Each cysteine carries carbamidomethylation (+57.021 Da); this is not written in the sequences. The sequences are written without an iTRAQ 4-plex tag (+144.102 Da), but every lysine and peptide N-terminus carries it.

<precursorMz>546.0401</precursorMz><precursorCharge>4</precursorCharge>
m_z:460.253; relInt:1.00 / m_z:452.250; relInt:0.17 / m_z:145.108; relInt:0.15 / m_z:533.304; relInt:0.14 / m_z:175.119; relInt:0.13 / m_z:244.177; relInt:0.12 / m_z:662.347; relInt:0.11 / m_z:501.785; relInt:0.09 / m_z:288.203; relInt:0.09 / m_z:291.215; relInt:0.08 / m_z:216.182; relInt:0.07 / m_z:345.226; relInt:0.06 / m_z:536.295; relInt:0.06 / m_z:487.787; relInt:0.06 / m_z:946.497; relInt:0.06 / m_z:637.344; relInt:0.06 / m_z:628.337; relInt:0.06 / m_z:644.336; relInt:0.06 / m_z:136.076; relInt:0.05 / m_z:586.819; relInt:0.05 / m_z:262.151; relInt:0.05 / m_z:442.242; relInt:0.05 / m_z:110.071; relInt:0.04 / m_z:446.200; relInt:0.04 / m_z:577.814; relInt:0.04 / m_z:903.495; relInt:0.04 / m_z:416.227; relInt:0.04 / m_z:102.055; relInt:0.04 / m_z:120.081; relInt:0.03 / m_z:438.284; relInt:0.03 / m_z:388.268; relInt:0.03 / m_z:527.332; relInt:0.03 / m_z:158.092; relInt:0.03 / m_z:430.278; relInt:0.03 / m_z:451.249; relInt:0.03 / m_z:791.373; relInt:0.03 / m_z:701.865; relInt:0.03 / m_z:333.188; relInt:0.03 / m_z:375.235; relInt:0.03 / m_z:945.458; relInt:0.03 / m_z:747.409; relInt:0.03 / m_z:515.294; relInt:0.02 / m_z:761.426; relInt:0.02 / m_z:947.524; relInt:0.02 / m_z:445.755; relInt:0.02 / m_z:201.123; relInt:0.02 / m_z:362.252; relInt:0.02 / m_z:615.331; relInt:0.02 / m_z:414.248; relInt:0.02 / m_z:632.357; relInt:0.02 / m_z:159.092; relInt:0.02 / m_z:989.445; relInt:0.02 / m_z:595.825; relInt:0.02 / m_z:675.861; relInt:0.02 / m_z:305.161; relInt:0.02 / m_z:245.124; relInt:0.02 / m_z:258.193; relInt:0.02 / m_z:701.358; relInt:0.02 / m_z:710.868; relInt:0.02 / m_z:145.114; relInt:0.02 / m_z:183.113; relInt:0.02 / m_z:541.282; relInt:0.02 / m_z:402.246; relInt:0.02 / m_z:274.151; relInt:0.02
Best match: WKGENVSTTEVEGTLSR
How sure: confident
Chemical formula: C88[13C]6H153N25[15N]2O32
Calculated mass: 2180.1317 Da
Share of listed intensity explained: 34%
Cleavages seen: 9 of 16
Protein: Long-chain fatty acid transport protein 4 (Slc27a4, Q91VE0)
Protein positions: 511-527
Organism: Mus musculus
Neutral mass: 2180.131 Da
Ions assigned:
175.119: y(1)
262.151: y(2)
375.235: y(3)
533.304: y(5)
662.347: y(6)
903.495: b(5)
452.250: b(5)++
501.785: b(6)++
595.825: b(8)++
710.868: b(10)++
158.092: y(1)-NH3
245.124: y(2)-NH3
515.294: y(5)-H2O
644.336: y(6)-H2O
536.295: b(7)-H2O++
586.819: b(8)-H2O++
637.344: b(9)-H2O++
701.865: b(10)-H2O++
102.055: immonium E
159.092: immonium W
145.108: whole tag

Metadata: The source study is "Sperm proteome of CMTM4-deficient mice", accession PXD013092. Derived from Mus musculus. Sample conditions: material: sperm; itraq mix: Cmtm4 knockout and wild type. Cleavage enzyme: trypsin. Instrument = Q Exactive.